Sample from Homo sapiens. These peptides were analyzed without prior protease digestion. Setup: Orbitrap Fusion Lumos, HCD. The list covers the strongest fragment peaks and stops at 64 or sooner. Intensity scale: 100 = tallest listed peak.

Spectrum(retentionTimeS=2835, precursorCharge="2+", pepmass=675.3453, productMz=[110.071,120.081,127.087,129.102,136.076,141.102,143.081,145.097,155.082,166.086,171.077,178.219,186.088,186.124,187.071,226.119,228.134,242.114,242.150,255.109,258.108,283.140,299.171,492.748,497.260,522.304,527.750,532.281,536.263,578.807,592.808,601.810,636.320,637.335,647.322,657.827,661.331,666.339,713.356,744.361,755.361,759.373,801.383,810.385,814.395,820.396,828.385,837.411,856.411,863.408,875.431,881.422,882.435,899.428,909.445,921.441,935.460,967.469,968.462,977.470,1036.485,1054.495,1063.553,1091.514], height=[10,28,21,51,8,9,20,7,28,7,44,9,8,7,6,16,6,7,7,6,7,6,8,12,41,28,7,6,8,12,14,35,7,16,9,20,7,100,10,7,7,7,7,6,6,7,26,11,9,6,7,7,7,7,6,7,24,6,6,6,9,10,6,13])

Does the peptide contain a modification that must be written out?
The answer is no.

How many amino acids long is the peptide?
Peptide length = 11 residues.

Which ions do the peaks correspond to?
[(166.086, "y1"), (522.304, "y4"), (637.335, "y5"), (837.411, "y7"), (497.260, "y8++"), (242.150, "b2"), (713.356, "b6"), (828.385, "b7"), (492.748, "b8++"), (536.263, "b9++"), (592.808, "b10++"), (1091.514, "y9-NH3"), (967.469, "b8-NH3"), (1054.495, "b9-NH3"), (527.750, "b9-NH3++"), (666.339, "precursor-H2O++"), (120.081, "imm(F)")]

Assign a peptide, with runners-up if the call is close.
QIDRAEDRSIF
Certainty: 99%

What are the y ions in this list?
y1, y4, y5, y7 and y8.